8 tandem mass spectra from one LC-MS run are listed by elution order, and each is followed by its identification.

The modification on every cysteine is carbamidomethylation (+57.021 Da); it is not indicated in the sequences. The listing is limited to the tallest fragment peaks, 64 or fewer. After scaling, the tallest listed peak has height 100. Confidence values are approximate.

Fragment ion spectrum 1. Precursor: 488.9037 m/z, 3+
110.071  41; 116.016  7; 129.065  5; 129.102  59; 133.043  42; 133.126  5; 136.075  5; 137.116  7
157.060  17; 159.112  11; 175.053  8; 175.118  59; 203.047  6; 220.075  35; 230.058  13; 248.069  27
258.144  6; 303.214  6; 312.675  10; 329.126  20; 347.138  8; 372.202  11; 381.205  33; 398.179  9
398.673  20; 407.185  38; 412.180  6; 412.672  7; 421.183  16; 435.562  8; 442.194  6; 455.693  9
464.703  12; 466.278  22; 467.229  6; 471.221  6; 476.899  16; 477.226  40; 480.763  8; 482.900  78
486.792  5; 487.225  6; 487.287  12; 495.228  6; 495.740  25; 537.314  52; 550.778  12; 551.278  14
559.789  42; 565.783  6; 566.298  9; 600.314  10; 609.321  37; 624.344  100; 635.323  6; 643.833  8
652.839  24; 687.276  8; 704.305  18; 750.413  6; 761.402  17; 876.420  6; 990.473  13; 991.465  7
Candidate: CSVKNDHSAYKR
Confidence in the match: 0.99
Mods: only the fixed ones
Precursor neutral mass: 1463.689 Da
Order taken from the database: none
Ion assignments: imm H 110.071, a1+ 133.043, imm Y 136.075, y1+ 175.118, a2+ 220.075, b2-H2O+ 230.058, b2+ 248.069, y2+ 303.214, y5++ 312.675, b3-H2O+ 329.126, b3+ 347.138, y6-H2O++ 372.202, y6++ 381.205, b7-H2O++ 412.180, b7-NH3++ 412.672, b7++ 421.183, y11+++ 435.562, b8-H2O++ 455.693, b8++ 464.703, y3+ 466.278, precursor-H2O+++ 482.900, y8-NH3++ 487.225, internal KNDH 495.228, y8++ 495.740, y4+ 537.314, y9-H2O++ 550.778, y9-NH3++ 551.278, y9++ 559.789, y10-H2O++ 600.314, y10++ 609.321, y5+ 624.344, y11-H2O++ 643.833, y11++ 652.839, b6-NH3+ 687.276, b6+ 704.305, y6+ 761.402, y7+ 876.420, y8+ 990.473

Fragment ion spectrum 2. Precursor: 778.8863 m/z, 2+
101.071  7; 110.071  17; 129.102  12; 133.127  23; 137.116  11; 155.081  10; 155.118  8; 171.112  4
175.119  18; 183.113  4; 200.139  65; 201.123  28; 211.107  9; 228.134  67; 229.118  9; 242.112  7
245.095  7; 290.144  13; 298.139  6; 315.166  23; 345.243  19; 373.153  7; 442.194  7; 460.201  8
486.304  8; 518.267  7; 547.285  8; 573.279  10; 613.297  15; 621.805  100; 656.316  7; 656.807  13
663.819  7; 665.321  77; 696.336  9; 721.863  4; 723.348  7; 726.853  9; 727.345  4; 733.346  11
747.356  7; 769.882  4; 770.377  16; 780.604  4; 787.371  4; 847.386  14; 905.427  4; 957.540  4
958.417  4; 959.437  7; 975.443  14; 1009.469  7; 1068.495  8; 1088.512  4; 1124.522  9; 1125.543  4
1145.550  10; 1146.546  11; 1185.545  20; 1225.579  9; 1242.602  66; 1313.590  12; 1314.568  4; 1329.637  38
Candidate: NISPGLQNGEKEDR
Confidence in the match: 0.99
Mods: none
Species: Homo sapiens
Precursor neutral mass: 1555.758 Da
Order taken from the database: G5-L6, G9-E10, K11-E12
Ion assignments: imm Q 101.071, internal PG 155.081, internal GL 171.112, y1+ 175.119, internal IS-H2O 183.113, a2+ 200.139, internal IS 201.123, b2-NH3+ 211.107, b2+ 228.134, internal SPG 242.112, y2+ 290.144, b3-NH3+ 298.139, b3+ 315.166, y4+ 547.285, y10++ 573.279, y11-NH3++ 613.297, y11++ 621.805, y12-H2O++ 656.316, y12-NH3++ 656.807, y12++ 665.321, y13++ 721.863, y6+ 733.346, precursor-H2O++ 769.882, precursor-NH3++ 770.377, y7+ 847.386, y8-NH3+ 958.417, y8+ 975.443, y10+ 1145.550, y10+ M+1 1146.546, y11-NH3+ 1225.579, y11+ 1242.602, y12+ 1329.637

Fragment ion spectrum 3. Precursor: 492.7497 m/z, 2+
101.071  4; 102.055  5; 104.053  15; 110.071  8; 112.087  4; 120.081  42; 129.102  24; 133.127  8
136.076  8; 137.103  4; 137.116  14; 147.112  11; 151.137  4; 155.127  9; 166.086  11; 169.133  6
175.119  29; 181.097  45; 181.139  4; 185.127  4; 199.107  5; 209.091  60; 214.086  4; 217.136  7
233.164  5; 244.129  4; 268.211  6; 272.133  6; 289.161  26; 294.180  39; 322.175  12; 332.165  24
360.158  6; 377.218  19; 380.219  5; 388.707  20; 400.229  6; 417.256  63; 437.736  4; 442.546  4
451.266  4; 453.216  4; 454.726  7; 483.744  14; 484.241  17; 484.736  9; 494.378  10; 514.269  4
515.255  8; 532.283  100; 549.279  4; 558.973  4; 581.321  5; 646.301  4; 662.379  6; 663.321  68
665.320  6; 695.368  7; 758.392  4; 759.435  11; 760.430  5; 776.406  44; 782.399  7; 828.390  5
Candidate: [-17.0265]-QPLMDKNR
Confidence in the match: 0.99
Mods: cyclisation to pyroglutamate on the N-terminus
Species: Homo sapiens
Precursor neutral mass: 983.485 Da
Order taken from the database: Q1-P2
Ion assignments: imm Q 101.071, imm M 104.053, imm R-NH3 112.087, y1+ 175.119, a2+ 181.097, b2+ 209.091, internal DK 244.129, y2-NH3+ 272.133, y2+ 289.161, a3+ 294.180, b3+ 322.175, y5++ 332.165, internal LMD 360.158, y6++ 388.707, y3-NH3+ 400.229, y3+ 417.256, b4+ 453.216, precursor-H2O++ 483.744, precursor-NH3++ 484.241, y4-H2O+ 514.269, y4-NH3+ 515.255, y4+ 532.283, y5-NH3+ 646.301, y5+ 663.321, y6-H2O+ 758.392, y6+ 776.406

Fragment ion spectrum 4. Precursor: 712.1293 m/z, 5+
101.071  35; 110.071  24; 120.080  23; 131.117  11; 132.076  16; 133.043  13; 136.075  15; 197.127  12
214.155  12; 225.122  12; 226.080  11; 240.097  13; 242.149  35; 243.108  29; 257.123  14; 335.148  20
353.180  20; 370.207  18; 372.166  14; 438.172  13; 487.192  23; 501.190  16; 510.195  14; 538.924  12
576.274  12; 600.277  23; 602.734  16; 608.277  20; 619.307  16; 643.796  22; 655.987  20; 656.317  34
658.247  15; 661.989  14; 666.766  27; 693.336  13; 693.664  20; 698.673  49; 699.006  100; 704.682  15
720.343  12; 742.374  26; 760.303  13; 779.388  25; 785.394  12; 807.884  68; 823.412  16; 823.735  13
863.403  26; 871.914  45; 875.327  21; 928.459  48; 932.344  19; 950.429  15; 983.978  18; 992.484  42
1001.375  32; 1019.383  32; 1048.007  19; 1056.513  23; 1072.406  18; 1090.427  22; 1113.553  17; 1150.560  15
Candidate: AYHDLCDGSANQLQQLQSQLAHQTEQKECR
Confidence in the match: 0.99
Mods: only the fixed ones
Species: Homo sapiens
Precursor neutral mass: 3555.610 Da
Order taken from the database: A1-H3, S18-L20, H22-Q23, T24-E25, Q26-E28, C29-R30
Ion assignments: imm Q 101.071, imm H 110.071, imm C(cam) 133.043, imm Y 136.075, internal QL-CO 214.155, internal QL 242.149, internal NQ 243.108, internal QQ 257.123, y2+ 335.148, internal QLQ 370.207, b3+ 372.166, b7++ 438.172, b4+ 487.192, b9-H2O++ 501.190, b9++ 510.195, y13+++ 538.924, b5+ 600.277, b11++ 602.734, y9++ 608.277, y15+++ 619.307, y10++ 643.796, b12-NH3++ 658.247, y16+++ 661.989, b12++ 666.766, y17+++ 704.682, y5+ 720.343, y18+++ 742.374, b6+ 760.303, y13++ 807.884, y14-NH3++ 863.403, y14++ 871.914, b7+ 875.327, y15++ 928.459, b8+ 932.344, y7+ 950.429, y16-NH3++ 983.978, y16++ 992.484, b9-H2O+ 1001.375, b9+ 1019.383, y17-NH3++ 1048.007, y17++ 1056.513, b10-H2O+ 1072.406, b10+ 1090.427

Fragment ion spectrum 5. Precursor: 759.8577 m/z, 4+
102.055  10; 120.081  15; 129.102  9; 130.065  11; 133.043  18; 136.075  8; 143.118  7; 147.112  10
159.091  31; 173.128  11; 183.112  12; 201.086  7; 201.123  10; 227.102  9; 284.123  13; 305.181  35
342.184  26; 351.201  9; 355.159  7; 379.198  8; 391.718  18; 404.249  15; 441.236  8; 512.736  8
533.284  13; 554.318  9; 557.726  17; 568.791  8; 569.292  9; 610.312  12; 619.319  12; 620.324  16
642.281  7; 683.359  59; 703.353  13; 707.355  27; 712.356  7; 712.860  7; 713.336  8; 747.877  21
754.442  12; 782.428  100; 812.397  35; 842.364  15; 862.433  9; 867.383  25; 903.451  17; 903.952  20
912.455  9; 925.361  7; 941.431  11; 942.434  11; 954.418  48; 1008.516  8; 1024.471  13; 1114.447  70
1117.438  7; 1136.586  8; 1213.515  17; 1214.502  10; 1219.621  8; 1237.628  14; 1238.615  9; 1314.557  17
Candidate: RHFIEVPEGATWAEVTVCSCSSEVSAK
Confidence in the match: 0.99
Mods: only the fixed ones
Species: Homo sapiens
Precursor neutral mass: 3035.402 Da
Order taken from the database: R1-F3, P7-E8, G9-A10, S22-E23, S25-A26
Ion assignments: imm E 102.055, imm F 120.081, y1-H2O+ 129.102, imm C(cam) 133.043, y1+ 147.112, imm W 159.091, internal AE 201.086, y2-NH3+ 201.123, internal PE 227.102, internal PEG 284.123, y3+ 305.181, b5++ 342.184, internal PEGA 355.159, b6++ 391.718, y4+ 404.249, b3+ 441.236, b4+ 554.318, y10++ 557.726, b10++ 568.791, b10++ M+1 569.292, b11-H2O++ 610.312, b11++ 619.319, y6+ 620.324, b5+ 683.359, b12-H2O++ 703.353, y7+ 707.355, b12++ 712.356, b12++ M+1 712.860, b13++ 747.877, b6+ 782.428, b14++ 812.397, y8+ 867.383, b16-H2O++ 903.451, b16-H2O++ M+1 903.952, b16++ 912.455, y9+ 954.418, b8+ 1008.516, y10+ 1114.447, b10+ 1136.586, y11+ 1213.515, b11-H2O+ 1219.621, b11+ 1237.628, y12+ 1314.557

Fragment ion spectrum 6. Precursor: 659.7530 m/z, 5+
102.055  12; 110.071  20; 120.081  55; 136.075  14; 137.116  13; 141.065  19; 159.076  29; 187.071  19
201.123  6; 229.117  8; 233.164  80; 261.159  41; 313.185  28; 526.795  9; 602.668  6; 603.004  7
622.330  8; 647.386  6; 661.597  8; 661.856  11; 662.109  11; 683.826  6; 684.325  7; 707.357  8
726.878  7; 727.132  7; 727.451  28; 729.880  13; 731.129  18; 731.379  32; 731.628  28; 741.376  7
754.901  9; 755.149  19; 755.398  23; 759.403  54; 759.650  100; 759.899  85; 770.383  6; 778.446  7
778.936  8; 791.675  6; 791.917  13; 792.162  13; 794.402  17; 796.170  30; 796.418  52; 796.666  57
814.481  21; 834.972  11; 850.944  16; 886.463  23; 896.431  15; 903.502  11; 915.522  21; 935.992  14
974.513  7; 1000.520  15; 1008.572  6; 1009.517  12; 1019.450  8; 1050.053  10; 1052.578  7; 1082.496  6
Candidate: IFIYDGRGDNQPLHIFDKLHTSPLTQIR
Confidence in the match: 0.90
Mods: none
Species: Homo sapiens
Precursor neutral mass: 3293.729 Da
Order taken from the database: I1-F2, Y4-Q11, P12-L13, F16-D17, K18-L19, P23-R28
Ion assignments: imm H 110.071, imm F 120.081, imm Y 136.075, a2+ 233.164, b2+ 261.159, y9++ 526.795, y15+++ 602.668, y15+++ M+1 603.004, y11++ 647.386, y6+ 727.451, y13++ 778.446, y7+ 814.481, y14++ 834.972, y15++ 903.502, y8+ 915.522, y25+++ 974.513, y17++ 1008.572, y9+ 1052.578

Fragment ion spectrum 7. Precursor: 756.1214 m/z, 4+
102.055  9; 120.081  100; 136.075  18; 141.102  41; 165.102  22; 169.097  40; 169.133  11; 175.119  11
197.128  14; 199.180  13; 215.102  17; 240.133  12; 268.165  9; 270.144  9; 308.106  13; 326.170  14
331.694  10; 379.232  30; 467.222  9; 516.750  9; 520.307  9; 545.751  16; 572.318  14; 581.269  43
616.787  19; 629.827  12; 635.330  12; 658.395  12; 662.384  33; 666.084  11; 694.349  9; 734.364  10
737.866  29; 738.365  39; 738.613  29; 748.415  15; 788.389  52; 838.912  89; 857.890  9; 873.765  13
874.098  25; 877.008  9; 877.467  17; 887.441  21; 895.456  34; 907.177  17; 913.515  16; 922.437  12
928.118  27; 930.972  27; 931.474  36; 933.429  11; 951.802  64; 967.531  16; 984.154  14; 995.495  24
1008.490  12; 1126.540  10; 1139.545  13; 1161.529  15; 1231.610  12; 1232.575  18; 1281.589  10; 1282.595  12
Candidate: APAYVRDCVEALTTSEDIERWEAALR
Confidence in the match: 0.99
Mods: only the fixed ones
Species: Homo sapiens
Precursor neutral mass: 3020.456 Da
Order taken from the database: V5-C8, I18-L25
Ion assignments: imm E 102.055, imm Y 136.075, a2+ 141.102, b2+ 169.097, y1+ 175.119, b3+ 240.133, b9++ 516.750, y9++ 572.318, b10++ 581.269, b11++ 616.787, y10++ 629.827, y11++ 694.349, y12++ 737.866, y25++++ 738.365, y25++++ M+1 738.613, y13++ 788.389, y14++ 838.912, y22+++ 873.765, y22+++ M+1 874.098, y15++ 895.456, y23+++ 928.118, y16++ 930.972, y16++ M+1 931.474, b8+ 933.429, y24+++ 951.802, y25+++ 984.154, y17++ 995.495, b10+ 1161.529, b11+ 1232.575

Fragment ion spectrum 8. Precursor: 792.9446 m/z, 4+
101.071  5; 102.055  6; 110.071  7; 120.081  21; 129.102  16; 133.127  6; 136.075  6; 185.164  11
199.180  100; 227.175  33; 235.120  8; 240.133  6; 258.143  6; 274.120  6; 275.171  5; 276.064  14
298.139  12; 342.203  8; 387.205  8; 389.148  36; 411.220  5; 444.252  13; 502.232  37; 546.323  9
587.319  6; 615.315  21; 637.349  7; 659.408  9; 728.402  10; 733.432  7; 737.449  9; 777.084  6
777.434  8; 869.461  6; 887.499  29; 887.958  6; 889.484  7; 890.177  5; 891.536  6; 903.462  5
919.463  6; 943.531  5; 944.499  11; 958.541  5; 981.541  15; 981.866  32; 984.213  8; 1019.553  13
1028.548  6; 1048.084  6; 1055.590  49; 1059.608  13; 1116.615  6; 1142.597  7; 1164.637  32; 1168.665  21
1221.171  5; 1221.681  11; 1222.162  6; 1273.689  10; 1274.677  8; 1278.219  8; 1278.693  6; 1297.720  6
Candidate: IIDCLLLPHAVLQQEKELPAPMLSAIQK
Confidence in the match: 0.99
Mods: only the fixed ones
Species: Homo sapiens
Precursor neutral mass: 3167.749 Da
Order taken from the database: P8-K16, P21-M22, S24-I26, Q27-K28
Ion assignments: imm Q 101.071, imm E 102.055, imm H 110.071, y1-H2O+ 129.102, a2+ 199.180, b2+ 227.175, internal PH 235.120, y2-NH3+ 258.143, internal CL 274.120, y2+ 275.171, internal DC 276.064, b3+ 342.203, internal CLL 387.205, internal IDC 389.148, internal ELPA 411.220, y8++ 444.252, b4+ 502.232, y5+ 546.323, a5+ 587.319, b5+ 615.315, y6+ 659.408, b6+ 728.402, y8+ 887.499, y9+ 958.541, y26+++ 981.541, y10+ 1055.590, y21++ 1164.637, y11+ 1168.665, y22++ 1221.171, y22++ M+1 1221.681, y12+ 1297.720

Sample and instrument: The sample was sourced from Homo sapiens. Protein digestion was performed with trypsin. Fragmentation type: HCD.